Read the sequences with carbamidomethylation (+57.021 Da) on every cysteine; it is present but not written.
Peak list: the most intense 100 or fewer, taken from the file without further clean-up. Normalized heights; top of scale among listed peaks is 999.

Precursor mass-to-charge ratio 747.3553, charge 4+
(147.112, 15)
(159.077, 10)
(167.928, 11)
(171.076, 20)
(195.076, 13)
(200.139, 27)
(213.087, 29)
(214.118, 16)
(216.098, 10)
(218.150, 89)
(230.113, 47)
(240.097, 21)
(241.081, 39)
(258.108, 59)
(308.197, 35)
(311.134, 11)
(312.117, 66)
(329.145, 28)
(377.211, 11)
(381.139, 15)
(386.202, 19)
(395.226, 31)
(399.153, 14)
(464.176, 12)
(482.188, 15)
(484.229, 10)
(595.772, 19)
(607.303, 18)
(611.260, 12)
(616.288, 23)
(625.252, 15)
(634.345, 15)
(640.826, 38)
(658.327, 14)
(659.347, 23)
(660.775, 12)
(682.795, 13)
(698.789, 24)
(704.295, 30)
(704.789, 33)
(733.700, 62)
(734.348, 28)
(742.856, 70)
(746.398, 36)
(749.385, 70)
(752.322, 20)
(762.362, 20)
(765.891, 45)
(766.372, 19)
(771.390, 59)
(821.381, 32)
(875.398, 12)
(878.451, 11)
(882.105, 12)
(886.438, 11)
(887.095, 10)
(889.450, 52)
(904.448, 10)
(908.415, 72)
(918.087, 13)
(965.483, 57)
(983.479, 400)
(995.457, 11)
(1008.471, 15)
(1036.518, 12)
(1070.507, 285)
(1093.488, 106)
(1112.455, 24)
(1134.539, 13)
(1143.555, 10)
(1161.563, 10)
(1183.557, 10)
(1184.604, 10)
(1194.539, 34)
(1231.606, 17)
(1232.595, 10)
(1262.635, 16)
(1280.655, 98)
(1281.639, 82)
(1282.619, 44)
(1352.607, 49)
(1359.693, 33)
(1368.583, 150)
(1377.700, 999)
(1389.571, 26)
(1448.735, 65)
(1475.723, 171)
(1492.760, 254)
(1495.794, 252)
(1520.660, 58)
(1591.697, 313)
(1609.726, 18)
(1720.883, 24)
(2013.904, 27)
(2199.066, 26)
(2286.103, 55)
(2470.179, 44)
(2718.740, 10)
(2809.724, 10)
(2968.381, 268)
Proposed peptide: QEASTGQSPEDHASLAPPLSPDHSSLEAK
ID confidence: 99%
PTMs: none
Share of listed intensity explained: 56%
Source protein: Nestin (NES, P48681)
Location: 452-480
Taxon: Homo sapiens
Observed mass: 2985.392 Da
Residues the ladder does not order: Q1-E2, S4-T5, G6-Q7, S8-L15, P18-L19, S24-E27
Identified fragments:
147.112 y1
218.150 y2
634.345 y6
771.390 y7
386.202 y7^2
886.438 y8
983.479 y9
1070.507 y10
1280.655 y12
640.826 y12^2
1377.700 y13
1448.735 y14
762.362 y22^3
2470.179 y24
258.108 b2
329.145 b3
1609.726 b16
200.139 y2-18
1262.635 y12-18
1359.693 y13-18
1134.539 y22-17^2
240.097 b2-18
241.081 b2-17
311.134 b3-18
312.117 b3-17
399.153 b4-17
1112.455 b11-18
625.252 b12-18^2
660.775 b13-18^2
704.295 b14-18^2
704.789 b14-17^2
1520.660 b15-18
1591.697 b16-18
230.113 a2
742.856 p-18^4
159.077 internal-AS
213.087 internal-PD
216.098 internal-QS
308.197 internal-PPL
395.226 internal-PPLS

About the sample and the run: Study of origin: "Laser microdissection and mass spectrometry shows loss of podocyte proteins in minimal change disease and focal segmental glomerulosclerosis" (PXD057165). Biological source: Homo sapiens. Recorded for this sample: material: kidney glomeruli (laser-microdissected, FFPE biopsy); clinical group: control (time zero kidney transplant). Protease: trypsin. Instrument = Q Exactive.